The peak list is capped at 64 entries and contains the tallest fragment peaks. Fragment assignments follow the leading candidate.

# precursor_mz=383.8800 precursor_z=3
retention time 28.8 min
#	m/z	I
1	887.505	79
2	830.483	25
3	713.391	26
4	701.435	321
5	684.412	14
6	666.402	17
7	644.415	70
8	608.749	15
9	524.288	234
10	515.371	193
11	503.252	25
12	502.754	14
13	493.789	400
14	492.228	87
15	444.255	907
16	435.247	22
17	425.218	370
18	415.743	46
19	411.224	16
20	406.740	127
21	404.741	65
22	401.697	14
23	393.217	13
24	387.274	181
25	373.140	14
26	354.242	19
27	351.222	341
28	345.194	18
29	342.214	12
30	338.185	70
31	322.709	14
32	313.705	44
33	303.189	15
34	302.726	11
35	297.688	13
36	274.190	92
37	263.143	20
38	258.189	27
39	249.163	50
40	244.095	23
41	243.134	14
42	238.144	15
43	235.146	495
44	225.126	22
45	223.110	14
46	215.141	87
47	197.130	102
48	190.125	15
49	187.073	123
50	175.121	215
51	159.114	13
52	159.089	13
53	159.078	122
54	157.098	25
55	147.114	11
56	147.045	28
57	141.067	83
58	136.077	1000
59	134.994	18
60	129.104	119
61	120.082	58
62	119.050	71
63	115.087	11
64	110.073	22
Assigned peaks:
175.121	y1
274.190	y2
387.274	y3
515.371	y4
258.189	y4²⁺
644.415	y5
322.709	y5²⁺
701.435	y6
351.222	y6²⁺
830.483	y7
415.743	y7²⁺
887.505	y8
444.255	y8²⁺
493.789	y9²⁺
263.143	b2
313.705	y5-H2O²⁺
684.412	y6-NH3
342.214	y6-H2O²⁺
406.740	y7-H2O²⁺
435.247	y8-H2O²⁺
235.146	a2
129.104	internal-VG-CO
157.098	internal-VG
159.078	internal-GE-CO
187.073	internal-GE
244.095	internal-GEG
373.140	internal-GEGE
136.077	immonium Y
Leading candidate: YVGEGEKLVR
How sure: 90%
Not ruled out: none found
Elemental formula: C51H84N14O16; Matched intensity: 75%; Protein: Spastin (SPAST, Q9UBP0); Position in protein: 415-424; Taxon: Homo sapiens; Order taken from the database: none

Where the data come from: Organism: Homo sapiens. Protein digestion was performed with trypsin. Fragmentation: HCD.